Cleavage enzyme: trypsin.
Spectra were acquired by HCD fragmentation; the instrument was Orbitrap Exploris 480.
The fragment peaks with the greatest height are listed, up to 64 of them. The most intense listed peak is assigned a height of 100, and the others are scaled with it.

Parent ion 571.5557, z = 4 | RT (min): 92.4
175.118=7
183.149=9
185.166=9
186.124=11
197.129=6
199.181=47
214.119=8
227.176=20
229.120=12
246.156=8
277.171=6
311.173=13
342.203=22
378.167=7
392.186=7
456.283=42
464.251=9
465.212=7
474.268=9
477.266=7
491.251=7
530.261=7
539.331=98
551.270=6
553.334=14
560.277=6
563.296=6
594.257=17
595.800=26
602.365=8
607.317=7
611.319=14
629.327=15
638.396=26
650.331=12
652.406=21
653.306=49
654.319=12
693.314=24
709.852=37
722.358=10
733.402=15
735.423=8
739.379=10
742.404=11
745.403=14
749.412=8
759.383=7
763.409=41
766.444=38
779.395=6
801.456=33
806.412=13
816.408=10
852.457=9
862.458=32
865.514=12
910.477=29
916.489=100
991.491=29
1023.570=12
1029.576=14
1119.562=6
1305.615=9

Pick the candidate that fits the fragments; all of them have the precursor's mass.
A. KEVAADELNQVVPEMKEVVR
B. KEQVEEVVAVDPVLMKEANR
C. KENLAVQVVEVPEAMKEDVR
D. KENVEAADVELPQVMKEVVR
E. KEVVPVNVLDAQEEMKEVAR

E. For the b and y ions, the match counts are 1 for A, 1 for B, 1 for C, 1 for D and 21 for E.

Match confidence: 99%
Peak identities: 175.12 = y1 +R | 246.16 = y2 +A | 474.27 = y4 +EV | 602.37 = y5 +K | 733.40 = y6 +M | 862.46 = y7 +E | 991.49 = y8 +E | 1119.56 = y9 +Q | 560.28 = y9^2+ | 595.80 = y10^2+ +A | 1305.62 = y11 +D | 653.31 = y11^2+ | 709.85 = y12^2+ +L | 759.38 = y13^2+ +V | 816.41 = y14^2+ +N | 456.28 = b4 | 553.33 = b5 +P | 277.17 = b5^2+ | 652.41 = b6 +V | 766.44 = b7 +N | 865.51 = b8 +V | 229.12 = y4-NH3^2+ | 551.27 = y9-H2O^2+ | 749.41 = b7-NH3 | 311.17 = internal-PVN
Apparently also in the isolation window: LLHDQVGVIQFGPYK [z=3] - 227.18 = b2 | 464.25 = y4 | 607.32 = b5 | 611.32 = y5 | 739.38 = y6 | 763.41 = b7 | 852.46 = y7